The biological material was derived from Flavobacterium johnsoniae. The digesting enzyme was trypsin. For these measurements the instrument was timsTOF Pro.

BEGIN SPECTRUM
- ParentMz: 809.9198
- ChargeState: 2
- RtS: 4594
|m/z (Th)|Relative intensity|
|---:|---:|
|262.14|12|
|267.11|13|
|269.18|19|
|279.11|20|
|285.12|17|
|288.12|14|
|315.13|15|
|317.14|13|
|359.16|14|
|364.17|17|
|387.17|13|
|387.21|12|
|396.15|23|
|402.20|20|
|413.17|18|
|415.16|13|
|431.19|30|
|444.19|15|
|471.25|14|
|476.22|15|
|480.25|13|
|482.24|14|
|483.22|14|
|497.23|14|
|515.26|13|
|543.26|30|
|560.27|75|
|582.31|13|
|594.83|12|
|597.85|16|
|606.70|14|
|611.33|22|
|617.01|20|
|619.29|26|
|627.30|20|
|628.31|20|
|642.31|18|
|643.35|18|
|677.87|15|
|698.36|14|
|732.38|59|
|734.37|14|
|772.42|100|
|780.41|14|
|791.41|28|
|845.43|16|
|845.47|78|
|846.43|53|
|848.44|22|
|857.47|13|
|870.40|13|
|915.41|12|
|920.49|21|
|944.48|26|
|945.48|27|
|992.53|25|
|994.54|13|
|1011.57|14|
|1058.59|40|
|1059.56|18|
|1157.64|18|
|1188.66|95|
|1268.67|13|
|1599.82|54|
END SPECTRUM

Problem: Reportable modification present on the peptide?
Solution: No reportable modification.

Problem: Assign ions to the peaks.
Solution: 262.14 = y2+ | 317.14 = b4+ | 413.17 = b5-H2O+ | 431.19 = b5+ | 594.83 = y10++ | 619.29 = y5+ | 627.30 = b7+ | 732.38 = y6+ | 845.47 = y7+ | 992.53 = y8+ | 1188.66 = y10+

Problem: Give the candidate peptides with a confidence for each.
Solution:
1) AGTSNPVFILDEIDK: 99%
Probably mixed in: ASSSQVLVFSYIGMK/2 at m/z 808.92, with 560.27 = b6+ | 611.33 = y5+ | 698.36 = y6+ | 772.42 = b8+ | 845.43 = y7+